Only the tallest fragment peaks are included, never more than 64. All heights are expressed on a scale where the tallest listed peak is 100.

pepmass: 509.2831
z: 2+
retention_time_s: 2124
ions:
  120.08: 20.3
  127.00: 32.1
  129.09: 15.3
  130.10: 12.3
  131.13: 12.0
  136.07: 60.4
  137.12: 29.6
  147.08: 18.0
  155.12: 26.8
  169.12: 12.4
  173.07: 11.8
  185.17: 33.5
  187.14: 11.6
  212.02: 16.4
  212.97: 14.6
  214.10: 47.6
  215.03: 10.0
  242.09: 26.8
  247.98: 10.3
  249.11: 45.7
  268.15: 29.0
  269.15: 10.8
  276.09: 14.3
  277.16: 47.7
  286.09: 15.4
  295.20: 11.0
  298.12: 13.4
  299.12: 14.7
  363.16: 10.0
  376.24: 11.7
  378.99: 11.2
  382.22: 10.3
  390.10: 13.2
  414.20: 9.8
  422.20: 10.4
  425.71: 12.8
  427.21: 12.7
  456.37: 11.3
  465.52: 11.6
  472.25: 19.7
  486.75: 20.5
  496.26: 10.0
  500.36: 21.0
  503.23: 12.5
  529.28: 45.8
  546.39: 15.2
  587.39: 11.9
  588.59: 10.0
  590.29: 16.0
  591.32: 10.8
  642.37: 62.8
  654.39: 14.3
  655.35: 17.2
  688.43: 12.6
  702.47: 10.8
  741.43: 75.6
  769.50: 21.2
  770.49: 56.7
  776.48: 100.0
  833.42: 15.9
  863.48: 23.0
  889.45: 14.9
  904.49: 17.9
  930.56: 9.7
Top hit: LYVIGTGER(+10)
How sure: 0.95
Other possibilities: -
PTMs: a heavy SILAC label on R9; Mass error: -1.3 ppm; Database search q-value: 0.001; From protein: NudC domain-containing protein 1 (NUDCD1, Q96RS6); Position in protein: 136-144; Observed mass: 1016.552 Da
Peaks accounted for: 136.07 = imm. Y, 185.17 = y1, 249.11 = a2, 277.16 = b2, 376.24 = b3, 472.25 = y4, 500.36 = precursor-18(2+), 529.28 = y5, 546.39 = b5, 642.37 = y6, 741.43 = y7, 833.42 = b8, 904.49 = y8

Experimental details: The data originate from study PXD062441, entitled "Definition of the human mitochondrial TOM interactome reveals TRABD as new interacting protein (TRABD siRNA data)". organism=Homo sapiens. Conditions of this sample: strain: HEK293 Flp-In T-REx; material: whole cell lysate; medium: SILAC DMEM high glucose with 10% dialyzed FBS; time: 72 h after siRNA transfection; silac mix: TRABD siRNA versus non-targeting siRNA. Digest: trypsin. Instrument = Orbitrap Ascend; fragmentation = HCD. The fragment scans are low resolution (about ±0.5 m/z).